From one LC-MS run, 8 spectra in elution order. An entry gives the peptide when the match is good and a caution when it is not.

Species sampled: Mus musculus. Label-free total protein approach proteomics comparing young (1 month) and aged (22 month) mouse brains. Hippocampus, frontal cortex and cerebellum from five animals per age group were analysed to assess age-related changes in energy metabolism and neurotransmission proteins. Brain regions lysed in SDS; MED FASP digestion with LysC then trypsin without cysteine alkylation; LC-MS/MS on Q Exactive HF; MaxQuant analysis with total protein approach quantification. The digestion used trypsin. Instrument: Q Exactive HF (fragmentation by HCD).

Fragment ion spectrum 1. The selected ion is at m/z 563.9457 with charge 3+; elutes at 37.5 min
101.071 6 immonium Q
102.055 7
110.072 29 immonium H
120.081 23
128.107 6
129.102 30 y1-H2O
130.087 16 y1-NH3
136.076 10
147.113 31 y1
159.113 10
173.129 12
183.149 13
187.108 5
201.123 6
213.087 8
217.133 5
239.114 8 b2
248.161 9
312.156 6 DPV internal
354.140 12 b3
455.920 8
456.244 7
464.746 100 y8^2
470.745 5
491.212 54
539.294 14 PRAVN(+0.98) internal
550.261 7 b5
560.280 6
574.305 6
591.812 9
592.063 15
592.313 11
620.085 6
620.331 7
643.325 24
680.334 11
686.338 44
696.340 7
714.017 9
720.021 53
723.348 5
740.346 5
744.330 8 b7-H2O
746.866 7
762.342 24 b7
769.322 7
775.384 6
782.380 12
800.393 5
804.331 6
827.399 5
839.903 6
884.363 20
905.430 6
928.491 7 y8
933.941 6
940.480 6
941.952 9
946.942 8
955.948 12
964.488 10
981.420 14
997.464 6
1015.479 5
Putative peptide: HTDPVPDPRAVN(+0.98)QDK, 0.75 / HTDPVPDPRAVNQ(+0.98)DK, 0.10

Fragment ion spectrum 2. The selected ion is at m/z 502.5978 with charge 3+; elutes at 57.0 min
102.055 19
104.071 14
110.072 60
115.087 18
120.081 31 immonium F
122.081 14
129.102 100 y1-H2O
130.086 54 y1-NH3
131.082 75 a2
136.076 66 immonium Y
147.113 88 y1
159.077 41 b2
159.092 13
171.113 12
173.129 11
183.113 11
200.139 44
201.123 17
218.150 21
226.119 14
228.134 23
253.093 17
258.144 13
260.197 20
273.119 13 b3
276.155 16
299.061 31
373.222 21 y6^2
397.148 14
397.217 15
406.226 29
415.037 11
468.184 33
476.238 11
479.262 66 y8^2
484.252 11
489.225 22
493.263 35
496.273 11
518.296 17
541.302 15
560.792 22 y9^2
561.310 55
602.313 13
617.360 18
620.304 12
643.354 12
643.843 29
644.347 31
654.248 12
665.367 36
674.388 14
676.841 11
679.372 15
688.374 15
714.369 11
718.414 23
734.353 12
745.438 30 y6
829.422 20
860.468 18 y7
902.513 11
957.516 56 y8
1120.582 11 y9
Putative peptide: SANIYPN(+0.98)FRPTPK, 0.99

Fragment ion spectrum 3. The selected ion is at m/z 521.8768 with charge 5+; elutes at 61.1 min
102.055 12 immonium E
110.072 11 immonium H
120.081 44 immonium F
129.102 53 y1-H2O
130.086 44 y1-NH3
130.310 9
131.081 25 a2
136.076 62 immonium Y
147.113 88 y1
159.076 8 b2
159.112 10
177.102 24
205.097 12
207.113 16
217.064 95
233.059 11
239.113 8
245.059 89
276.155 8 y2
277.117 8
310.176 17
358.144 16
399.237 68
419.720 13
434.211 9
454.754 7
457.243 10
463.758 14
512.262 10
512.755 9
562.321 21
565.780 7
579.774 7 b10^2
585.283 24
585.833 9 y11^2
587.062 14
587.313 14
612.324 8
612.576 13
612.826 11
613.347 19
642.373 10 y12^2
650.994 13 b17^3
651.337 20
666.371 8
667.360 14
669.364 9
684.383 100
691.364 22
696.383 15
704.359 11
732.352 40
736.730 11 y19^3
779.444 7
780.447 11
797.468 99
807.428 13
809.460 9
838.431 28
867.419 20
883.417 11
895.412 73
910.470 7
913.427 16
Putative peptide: SATHFTGRYHYLGGRFVPPALEK isolated at M+1, 0.90

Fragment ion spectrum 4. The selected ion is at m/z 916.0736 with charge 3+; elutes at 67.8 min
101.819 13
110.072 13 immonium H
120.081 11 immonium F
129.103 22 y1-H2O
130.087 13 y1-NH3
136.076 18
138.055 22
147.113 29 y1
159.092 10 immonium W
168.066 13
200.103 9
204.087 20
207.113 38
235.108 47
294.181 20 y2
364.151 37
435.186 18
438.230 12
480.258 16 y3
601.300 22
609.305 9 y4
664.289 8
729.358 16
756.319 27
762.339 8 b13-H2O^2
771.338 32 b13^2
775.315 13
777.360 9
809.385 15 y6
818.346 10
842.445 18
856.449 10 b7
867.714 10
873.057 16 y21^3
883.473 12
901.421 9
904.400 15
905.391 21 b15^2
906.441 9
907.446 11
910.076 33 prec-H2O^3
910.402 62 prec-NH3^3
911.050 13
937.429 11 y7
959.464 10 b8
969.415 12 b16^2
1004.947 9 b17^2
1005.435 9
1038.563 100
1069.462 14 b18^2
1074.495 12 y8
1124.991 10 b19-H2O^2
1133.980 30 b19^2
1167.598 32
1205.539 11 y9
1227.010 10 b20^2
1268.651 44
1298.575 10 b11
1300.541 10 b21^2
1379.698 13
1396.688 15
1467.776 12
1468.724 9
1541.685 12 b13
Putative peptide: EIRSQLECHSDQN(+0.98)MHQAEEWFK, 0.95 / EIRSQLECHSDQ(+0.98)NMHQAEEWFK, 0.05

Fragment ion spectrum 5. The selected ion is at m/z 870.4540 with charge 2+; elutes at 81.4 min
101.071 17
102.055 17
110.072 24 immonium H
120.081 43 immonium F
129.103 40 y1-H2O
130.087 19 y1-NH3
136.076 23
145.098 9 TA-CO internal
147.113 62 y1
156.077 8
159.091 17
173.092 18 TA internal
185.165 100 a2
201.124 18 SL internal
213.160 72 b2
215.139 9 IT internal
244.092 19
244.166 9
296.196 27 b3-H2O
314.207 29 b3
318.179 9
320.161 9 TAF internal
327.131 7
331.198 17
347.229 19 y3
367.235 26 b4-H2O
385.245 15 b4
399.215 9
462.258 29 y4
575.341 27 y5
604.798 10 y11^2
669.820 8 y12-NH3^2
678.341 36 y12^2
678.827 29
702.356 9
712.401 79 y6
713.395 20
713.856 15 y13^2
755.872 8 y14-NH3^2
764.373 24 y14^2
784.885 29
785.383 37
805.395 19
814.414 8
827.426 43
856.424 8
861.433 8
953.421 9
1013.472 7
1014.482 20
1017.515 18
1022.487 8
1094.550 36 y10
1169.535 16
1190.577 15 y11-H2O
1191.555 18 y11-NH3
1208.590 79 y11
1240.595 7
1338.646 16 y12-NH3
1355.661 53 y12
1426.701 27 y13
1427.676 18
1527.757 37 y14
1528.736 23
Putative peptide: VITAFNDGLN(-17.03)HLDSLK, 0.70

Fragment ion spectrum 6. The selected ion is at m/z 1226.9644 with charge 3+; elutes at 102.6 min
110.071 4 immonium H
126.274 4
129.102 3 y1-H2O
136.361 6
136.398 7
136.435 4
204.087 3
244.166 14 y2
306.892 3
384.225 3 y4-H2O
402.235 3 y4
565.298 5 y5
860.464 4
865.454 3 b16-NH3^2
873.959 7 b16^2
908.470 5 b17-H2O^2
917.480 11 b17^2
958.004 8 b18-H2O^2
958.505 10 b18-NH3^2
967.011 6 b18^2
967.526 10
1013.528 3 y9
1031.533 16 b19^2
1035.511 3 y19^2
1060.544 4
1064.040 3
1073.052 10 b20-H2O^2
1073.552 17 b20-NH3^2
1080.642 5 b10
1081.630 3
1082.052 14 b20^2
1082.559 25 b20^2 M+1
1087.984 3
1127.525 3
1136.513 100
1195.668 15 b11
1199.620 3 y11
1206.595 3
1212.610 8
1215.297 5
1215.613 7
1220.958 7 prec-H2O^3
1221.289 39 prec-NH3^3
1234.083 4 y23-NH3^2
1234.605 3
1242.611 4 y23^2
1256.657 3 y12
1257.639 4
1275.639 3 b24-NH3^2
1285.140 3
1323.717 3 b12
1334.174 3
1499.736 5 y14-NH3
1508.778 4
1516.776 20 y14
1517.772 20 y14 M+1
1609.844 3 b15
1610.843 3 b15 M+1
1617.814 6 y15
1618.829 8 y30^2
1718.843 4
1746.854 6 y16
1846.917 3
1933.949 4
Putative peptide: EAELAARILLDQGQTHSVETPYGSVTFTVYGTPK, 0.99

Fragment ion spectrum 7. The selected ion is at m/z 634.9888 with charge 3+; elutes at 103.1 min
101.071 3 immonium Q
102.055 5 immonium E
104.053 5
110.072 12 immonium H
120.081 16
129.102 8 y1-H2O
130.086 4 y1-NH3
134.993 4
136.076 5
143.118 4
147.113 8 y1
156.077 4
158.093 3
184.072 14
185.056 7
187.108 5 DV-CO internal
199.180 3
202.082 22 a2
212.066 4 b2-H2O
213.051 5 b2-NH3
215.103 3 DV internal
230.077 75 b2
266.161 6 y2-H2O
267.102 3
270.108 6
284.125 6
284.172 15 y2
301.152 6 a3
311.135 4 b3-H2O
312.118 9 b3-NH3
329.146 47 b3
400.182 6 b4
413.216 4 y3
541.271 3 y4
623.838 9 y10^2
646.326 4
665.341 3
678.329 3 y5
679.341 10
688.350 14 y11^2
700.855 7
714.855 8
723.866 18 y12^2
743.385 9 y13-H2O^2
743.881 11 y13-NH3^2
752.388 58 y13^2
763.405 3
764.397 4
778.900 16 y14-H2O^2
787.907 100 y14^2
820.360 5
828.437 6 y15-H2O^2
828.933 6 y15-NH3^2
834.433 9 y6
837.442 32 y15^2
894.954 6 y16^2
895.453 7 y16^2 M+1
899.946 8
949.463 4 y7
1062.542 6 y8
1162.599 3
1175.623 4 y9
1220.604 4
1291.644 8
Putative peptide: NDVAGAEALLDRHQEHK, 0.99

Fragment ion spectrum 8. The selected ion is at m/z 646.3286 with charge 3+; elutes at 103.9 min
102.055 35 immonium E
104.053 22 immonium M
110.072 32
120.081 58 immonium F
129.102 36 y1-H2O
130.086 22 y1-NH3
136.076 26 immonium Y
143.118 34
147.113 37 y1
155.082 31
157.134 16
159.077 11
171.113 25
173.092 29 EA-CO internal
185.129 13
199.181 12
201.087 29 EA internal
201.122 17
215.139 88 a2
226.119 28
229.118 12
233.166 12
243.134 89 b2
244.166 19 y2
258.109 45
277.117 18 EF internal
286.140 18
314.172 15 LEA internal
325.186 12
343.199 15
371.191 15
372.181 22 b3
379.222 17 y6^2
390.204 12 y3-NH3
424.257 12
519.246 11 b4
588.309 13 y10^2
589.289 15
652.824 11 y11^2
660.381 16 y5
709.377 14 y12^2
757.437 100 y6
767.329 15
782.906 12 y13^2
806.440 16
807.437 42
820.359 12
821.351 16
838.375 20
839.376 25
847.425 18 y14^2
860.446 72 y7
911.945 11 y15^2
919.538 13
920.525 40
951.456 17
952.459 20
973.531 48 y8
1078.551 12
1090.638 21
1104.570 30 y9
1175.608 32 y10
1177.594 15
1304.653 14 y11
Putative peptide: IEEFLEAMLCPPRYPK isolated at M+1, 0.99